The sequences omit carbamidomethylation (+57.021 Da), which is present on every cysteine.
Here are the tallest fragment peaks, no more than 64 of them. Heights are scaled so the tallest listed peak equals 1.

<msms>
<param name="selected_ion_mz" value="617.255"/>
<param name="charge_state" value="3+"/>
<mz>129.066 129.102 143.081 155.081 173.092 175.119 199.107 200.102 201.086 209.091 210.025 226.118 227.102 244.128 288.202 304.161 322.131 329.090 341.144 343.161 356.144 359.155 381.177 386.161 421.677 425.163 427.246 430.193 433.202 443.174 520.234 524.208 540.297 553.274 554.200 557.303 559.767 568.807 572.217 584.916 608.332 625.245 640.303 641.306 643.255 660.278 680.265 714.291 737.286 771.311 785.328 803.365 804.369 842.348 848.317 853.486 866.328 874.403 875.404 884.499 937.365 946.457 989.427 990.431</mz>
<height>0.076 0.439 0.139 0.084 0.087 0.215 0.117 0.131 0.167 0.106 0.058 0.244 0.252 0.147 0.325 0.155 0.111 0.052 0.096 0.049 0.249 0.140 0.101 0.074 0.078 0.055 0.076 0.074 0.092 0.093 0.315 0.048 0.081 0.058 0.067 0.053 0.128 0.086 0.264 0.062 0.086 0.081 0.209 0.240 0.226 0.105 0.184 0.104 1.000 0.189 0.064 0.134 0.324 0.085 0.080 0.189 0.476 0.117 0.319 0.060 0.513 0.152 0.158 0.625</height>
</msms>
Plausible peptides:
* AAPEESEAQAEGCSEER | high, 99%
Mods: only the fixed ones; Monoisotopic mass: 1848.7432 Da; Intensity explained: 39%; Bond coverage: 11 of 16; Source protein: H/ACA ribonucleoprotein complex subunit 2 (Nhp2, Q9CRB2); Species: Mus musculus; Precursor neutral mass: 1848.743 Da; Stretches of unproven order: P3-E7
Annotation:
* 737.286 = y6
* 937.365 = y8
* 866.328 = y7
* 520.234 = y4
* 572.217 = int. PEESE
* 356.144 = int. PEE
* 643.255 = int. PEESEA
* 175.119 = y1
* 680.265 = y5
* 304.161 = y2
* 143.081 = b2
* 714.291 = b7
* 443.174 = int. PEES
* 433.202 = y3
* 848.317 = y7-H2O
* 386.161 = int. QAEG
* 785.328 = b8
* 524.208 = y9-H2O++

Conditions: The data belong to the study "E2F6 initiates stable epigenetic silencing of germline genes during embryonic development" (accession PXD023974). The sample derives from Mus musculus. Recorded for this sample: strain: E14TG2a embryonic stem cells; material: nuclear extract; genotype: control (no tagged E2F6); treatment: anti-HA immunoprecipitation. The mass spectrometer was Q Exactive Plus.